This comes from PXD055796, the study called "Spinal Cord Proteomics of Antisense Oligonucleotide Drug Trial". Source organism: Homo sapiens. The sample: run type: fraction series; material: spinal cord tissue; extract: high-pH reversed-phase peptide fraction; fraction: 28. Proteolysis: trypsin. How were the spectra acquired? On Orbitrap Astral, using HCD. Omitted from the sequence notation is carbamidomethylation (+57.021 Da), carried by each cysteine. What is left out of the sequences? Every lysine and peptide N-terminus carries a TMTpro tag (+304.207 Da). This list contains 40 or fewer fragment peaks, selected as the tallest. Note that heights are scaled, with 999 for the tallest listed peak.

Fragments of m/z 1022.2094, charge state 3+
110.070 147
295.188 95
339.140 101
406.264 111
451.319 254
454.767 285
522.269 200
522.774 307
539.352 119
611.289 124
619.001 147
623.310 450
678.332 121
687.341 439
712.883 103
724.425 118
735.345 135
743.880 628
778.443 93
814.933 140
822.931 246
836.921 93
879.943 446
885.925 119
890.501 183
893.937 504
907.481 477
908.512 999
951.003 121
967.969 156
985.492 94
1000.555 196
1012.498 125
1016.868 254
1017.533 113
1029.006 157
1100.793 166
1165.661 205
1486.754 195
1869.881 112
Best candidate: TGPFAEHSNQLWNISAVPSWSK
Confidence in the match: 99%
Modifications: only the fixed ones | Elemental formula: C128[13C]14H212N32[15N]4O39 | Error: +0.0 ppm | Cleavages seen: 13 of 21 | Protein match: Serine/threonine-protein phosphatase 2A activator (PTPA, Q15257) | Taxon: Homo sapiens
Fragment annotation:
110.070 147 Imm-H
295.188 95 ?
339.140 101 internal-HSN
406.264 111 b1
451.319 254 y1
454.767 285 y5++
522.269 200 ?
522.774 307 b7++
539.352 119 ?
611.289 124 ?
619.001 147 ?
623.310 450 b9++
678.332 121 b10-H2O++
687.341 439 b10++
712.883 103 ?
724.425 118 y3
735.345 135 ?
743.880 628 b11++
778.443 93 b5
814.933 140 ?
822.931 246 ?
836.921 93 b12++
879.943 446 ?
885.925 119 ?
890.501 183 y5-H2O
893.937 504 b13++
907.481 477 b6
908.512 999 y5
951.003 121 ?
967.969 156 ?
985.492 94 b15-NH3++
1000.555 196 ?
1012.498 125 ?
1016.868 254 ?
1017.533 113 ?
1029.006 157 ?
1100.793 166 ?
1165.661 205 y8
1486.754 195 b11
1869.881 112 ?